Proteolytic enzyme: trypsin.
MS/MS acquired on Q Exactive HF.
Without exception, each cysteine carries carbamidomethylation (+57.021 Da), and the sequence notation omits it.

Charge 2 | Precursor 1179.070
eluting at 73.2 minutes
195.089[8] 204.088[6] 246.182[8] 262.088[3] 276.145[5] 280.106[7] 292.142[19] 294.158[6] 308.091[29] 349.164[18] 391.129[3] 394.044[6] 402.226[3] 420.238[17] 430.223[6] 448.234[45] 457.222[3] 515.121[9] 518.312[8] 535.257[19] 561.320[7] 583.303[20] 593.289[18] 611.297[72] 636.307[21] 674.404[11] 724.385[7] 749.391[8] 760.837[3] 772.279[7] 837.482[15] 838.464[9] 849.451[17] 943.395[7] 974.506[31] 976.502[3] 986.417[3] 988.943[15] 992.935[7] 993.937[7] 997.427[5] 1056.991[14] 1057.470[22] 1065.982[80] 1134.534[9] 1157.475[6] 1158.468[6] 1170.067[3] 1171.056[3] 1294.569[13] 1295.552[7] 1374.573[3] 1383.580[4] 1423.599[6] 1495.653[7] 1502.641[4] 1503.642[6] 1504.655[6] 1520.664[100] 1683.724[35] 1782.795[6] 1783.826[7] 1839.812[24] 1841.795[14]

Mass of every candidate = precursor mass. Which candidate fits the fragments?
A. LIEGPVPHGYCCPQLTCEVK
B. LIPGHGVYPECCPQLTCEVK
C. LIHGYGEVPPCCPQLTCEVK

The answer is B, LIPGHGVYPECCPQLTCEVK. Number of matched b and y ions: 8 for A, 17 for B and 9 for C.

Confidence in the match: almost certain
Annotation:
| m/z | ion |
|---|---|
| 195.089 | internal GH |
| 246.182 | y2+ |
| 262.088 | internal TC |
| 292.142 | internal PGH |
| 294.158 | internal HGV |
| 349.164 | internal PGHG |
| 391.129 | internal TCE |
| 448.234 | internal PGHGV |
| 457.222 | internal HGVY |
| 518.312 | b5+ |
| 535.257 | y4+ |
| 611.297 | internal PGHGVY |
| 636.307 | y5+ |
| 674.404 | b7+ |
| 749.391 | y6+ |
| 760.837 | y12++ |
| 772.279 | internal PECCPQ |
| 974.506 | y8+ |
| 988.943 | y16++ |
| 1057.470 | y18-NH3++ |
| 1065.982 | y18++ |
| 1134.534 | y9+ |
| 1170.067 | parent-H2O++ |
| 1294.569 | y10+ |
| 1423.599 | y11+ |
| 1502.641 | y12-H2O+ |
| 1503.642 | y12-NH3+ |
| 1504.655 | y12-NH3+ 13C |
| 1520.664 | y12+ |
| 1683.724 | y13+ |
| 1782.795 | y14+ |
| 1839.812 | y15+ |